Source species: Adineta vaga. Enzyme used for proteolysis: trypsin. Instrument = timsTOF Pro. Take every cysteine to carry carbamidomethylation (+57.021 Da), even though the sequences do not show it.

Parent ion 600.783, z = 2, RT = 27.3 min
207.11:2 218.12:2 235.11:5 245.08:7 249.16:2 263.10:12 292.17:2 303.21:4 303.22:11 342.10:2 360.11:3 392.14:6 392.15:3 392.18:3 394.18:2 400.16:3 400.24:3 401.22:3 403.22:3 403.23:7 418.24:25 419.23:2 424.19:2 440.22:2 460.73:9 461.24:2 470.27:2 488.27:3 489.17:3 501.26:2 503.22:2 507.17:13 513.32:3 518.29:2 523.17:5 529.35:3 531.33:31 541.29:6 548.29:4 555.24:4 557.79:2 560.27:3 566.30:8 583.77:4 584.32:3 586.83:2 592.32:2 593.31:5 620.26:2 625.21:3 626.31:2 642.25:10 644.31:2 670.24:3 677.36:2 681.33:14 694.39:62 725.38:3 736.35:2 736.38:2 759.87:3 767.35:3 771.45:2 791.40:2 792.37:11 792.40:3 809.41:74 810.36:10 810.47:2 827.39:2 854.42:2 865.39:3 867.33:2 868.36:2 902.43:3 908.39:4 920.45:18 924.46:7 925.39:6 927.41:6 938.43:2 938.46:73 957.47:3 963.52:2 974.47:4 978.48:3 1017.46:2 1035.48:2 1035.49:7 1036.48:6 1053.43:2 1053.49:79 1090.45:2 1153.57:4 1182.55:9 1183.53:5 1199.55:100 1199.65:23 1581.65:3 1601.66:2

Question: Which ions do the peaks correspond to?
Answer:
- 235.11: a2
- 245.08: internal DE
- 263.10: b2
- 303.22: y2
- 360.11: internal DED
- 392.14: b3
- 392.18: internal DYI
- 400.24: y3-H2O
- 401.22: y3-NH3
- 418.24: y3
- 460.73: y7-H2O 2+
- 489.17: b4-H2O
- 507.17: b4
- 513.32: y4-H2O
- 523.17: internal DEDY
- 531.33: y4
- 670.24: b5
- 677.36: y5-NH3
- 694.39: y5
- 791.40: y6-H2O
- 809.41: y6
- 920.45: y7-H2O
- 938.46: y7
- 1035.48: y8-H2O
- 1053.49: y8

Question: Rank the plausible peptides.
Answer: FDEDYIDRK
Confidence: 99%

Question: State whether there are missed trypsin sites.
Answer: 1, namely after R8.

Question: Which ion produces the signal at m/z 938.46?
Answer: The peak at m/z 938.46 is assigned to y7, which represents the last 7 residues (EDYIDRK), charge 1+.